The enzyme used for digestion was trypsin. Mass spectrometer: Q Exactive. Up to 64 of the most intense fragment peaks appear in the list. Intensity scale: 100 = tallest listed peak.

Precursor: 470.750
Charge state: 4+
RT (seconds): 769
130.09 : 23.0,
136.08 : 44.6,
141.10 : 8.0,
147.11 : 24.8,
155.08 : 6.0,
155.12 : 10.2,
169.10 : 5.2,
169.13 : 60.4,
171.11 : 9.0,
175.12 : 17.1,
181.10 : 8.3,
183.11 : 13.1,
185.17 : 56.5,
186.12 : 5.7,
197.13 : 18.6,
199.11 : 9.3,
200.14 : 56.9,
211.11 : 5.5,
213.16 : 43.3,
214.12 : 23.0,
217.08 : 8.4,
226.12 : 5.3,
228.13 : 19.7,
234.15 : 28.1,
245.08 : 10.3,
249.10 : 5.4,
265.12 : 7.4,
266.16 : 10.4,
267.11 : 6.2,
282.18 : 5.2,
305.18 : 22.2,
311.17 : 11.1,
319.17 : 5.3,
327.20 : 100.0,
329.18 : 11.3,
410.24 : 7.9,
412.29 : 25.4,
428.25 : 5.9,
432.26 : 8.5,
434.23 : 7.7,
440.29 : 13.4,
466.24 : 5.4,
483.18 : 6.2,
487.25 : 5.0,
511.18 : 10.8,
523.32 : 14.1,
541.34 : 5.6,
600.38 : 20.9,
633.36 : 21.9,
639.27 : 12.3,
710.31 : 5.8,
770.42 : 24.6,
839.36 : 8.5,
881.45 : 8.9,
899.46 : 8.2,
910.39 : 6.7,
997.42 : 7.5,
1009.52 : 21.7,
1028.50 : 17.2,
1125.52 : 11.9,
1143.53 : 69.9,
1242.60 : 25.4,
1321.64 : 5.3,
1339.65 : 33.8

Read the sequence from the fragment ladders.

Precursor: m/z 470.750; charge: 4+; neutral mass: 1878.971 Da.

y ladder (C-terminus first), start = water + proton (19.018):
y1 147.11: +128.09 = K
y2 234.15: +87.04 = S
y3 305.18: +71.03 = A
y4 434.23: +129.05 = E
y6 633.36: +199.13 = a gap that fits A + K (order open)
y7 770.42: +137.06 = H
y8 899.46: +129.04 = E
y9 1028.50: +129.04 = E
y10 1143.53: +115.03 = perhaps D
y11 1242.60: +99.07 = V
y12 1339.65: +97.05 = P
Gap between the last y ion and the whole peptide (MH+): 540.33 = a gap that this step does not resolve

b ladder as read from the N-terminus, with a proton (1.007) as the base:
b2 213.16: +212.15 = a gap that fits L/I + V (order open)
b3 327.20: +114.04 = N
b4 440.29: +113.09 = L/I
b5 541.34: +101.05 = T

The steps fix <212.15>NLTPV<115.03>EEH<199.13>EASK, where a mass stands for residues that they leave open. Each L may be isoleucine.

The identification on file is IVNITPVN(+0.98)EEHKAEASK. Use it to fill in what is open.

IV accounts for the 212.15 gap (calc. 212.152).
N(+0.98) accounts for the 115.03 gap (calc. 115.027).
KA accounts for the 199.13 gap (calc. 199.132).
Its calculated mass is 1878.969 Da, and the precursor gives 1878.971.

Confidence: firm, 99%
Annotation: y1 at 147.11, y2 at 234.15, y3 at 305.18, y4 at 434.23, y6 at 633.36, y7 at 770.42, y8 at 899.46, y9 at 1028.50, y10 at 1143.53, y11 at 1242.60, y12 at 1339.65, b2 at 213.16, b3 at 327.20, b4 at 440.29, b5 at 541.34, y1-NH3 at 130.09, y5-H2O at 487.25, y8-H2O at 881.45, y10-H2O at 1125.52, y12-H2O at 1321.64, b5-H2O at 523.32, a2 at 185.17, a4 at 412.29, precursor-H2O^4 at 466.24, int. PV-CO at 169.13, int. TP-CO at 171.11, int. TP-H2O at 181.10, int. VN-CO at 186.12, int. PV at 197.13, int. TP at 199.11, int. KA at 200.14, int. VN at 214.12, int. N(+0.98)E-CO at 217.08, int. NI at 228.13, int. N(+0.98)E at 245.08, int. EH-H2O at 249.10, int. HK at 266.16, int. EH at 267.11, int. NIT-H2O at 311.17, int. NIT at 329.18, int. VNIT at 428.25, int. N(+0.98)EEH at 511.18